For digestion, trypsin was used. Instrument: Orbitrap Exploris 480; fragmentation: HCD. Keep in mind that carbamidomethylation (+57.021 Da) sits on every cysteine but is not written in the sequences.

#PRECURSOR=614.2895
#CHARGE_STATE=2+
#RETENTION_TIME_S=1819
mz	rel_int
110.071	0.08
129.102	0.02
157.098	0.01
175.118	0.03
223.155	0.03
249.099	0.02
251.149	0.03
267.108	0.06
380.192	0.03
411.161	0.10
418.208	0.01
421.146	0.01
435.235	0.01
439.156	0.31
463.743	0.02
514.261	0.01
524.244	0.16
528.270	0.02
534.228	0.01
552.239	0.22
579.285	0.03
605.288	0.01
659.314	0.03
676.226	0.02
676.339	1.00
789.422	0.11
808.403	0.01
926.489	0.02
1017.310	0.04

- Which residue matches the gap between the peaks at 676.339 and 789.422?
  The residue mass of leucine or isoleucine (L/I) is 113.084, which matches the gap of 113.083.

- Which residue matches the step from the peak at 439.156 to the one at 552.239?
  The separation is 113.083, consistent with leucine or isoleucine (L/I) at residue mass 113.084.

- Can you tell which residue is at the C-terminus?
  Arginine, symbol R.

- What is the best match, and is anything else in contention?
  GDEHIPGSPYR
Certainty: 99%

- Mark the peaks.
  y6 (676.339), b4 (439.156), b5 (552.239), a5 (524.244), y7 (789.422), a4 (411.161), immonium H (110.071), internal EH (267.108), internal HI (251.149), internal EHI (380.192), y5 (579.285), y1 (175.118), y6-17 (659.314), internal HI-28 (223.155), internal EH-18 (249.099), y8^2 (463.743), y9^2 (528.270), y8 (926.489), b5-18 (534.228), parent-18^2 (605.288), b4-18 (421.146), y3-17 (418.208), y3 (435.235)

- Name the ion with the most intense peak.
  The identity of the m/z 676.339 peak is y6: the last 6 residues (PGSPYR), charge 1+.